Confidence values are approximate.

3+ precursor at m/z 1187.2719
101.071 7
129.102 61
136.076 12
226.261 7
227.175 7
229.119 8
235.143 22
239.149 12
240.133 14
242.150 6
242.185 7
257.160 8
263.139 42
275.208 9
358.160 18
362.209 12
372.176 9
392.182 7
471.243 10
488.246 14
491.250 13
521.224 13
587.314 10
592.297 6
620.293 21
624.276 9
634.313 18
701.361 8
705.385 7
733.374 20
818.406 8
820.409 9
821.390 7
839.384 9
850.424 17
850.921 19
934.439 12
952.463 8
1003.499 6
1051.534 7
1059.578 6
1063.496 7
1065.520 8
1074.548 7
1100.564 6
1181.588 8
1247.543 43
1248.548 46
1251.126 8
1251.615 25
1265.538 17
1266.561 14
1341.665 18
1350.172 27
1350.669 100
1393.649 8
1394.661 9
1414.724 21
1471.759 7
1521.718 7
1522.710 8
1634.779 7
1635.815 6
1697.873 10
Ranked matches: {"VYVEELKPTPEGDLEILLQKW[Oxidation]ENGEC[Carbamidomethyl]AQKK": 0.90}
Modified residues: oxidation on W21 and carbamidomethylation on C26; Calculated monoisotopic mass: 3558.7916 Da; Bond coverage: 16 of 29; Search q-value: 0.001; Protein's organism: Bos taurus
Assigned peaks:
101.071 7 imm. Q
129.102 61 y1-H2O
136.076 12 imm. Y
226.261 7 unknown
227.175 7 int IL
229.119 8 int VE
235.143 22 a2
239.149 12 unknown
240.133 14 unknown
242.150 6 int LQ
242.185 7 int LK
257.160 8 int QK
263.139 42 b2
275.208 9 y2
358.160 18 int VEE
362.209 12 b3
372.176 9 int EEL
392.182 7 int YVE
471.243 10 b8-NH3++
488.246 14 unknown
491.250 13 b4
521.224 13 int YVEE
587.314 10 unknown
592.297 6 a5
620.293 21 b5
624.276 9 y10-H2O++
634.313 18 unknown
701.361 8 unknown
705.385 7 a6
733.374 20 b6
818.406 8 unknown
820.409 9 y7
821.390 7 unknown
839.384 9 unknown
850.424 17 b15++
850.921 19 b15++ isotope
934.439 12 y8
952.463 8 unknown
1003.499 6 unknown
1051.534 7 unknown
1059.578 6 b9
1063.496 7 y9
1065.520 8 unknown
1074.548 7 unknown
1100.564 6 y18-H2O++
1181.588 8 precursor-NH3+++
1247.543 43 y10-H2O
1248.548 46 y10-NH3
1251.126 8 y21++
1251.615 25 unknown
1265.538 17 y10
1266.561 14 unknown
1341.665 18 y23-NH3++
1350.172 27 y23++
1350.669 100 unknown
1393.649 8 y11
1394.661 9 y11 isotope
1414.724 21 unknown
1471.759 7 unknown
1521.718 7 y12
1522.710 8 y12 isotope
1634.779 7 y13
1635.815 6 unknown
1697.873 10 unknown

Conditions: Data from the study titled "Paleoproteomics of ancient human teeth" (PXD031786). The biological source of the sample is Homo sapiens. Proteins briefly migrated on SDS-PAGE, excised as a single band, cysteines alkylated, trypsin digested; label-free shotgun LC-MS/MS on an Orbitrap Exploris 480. Recorded for this sample: material: ancient tooth. The peptides come from proteins digested with trypsin. Run on Orbitrap Exploris 480.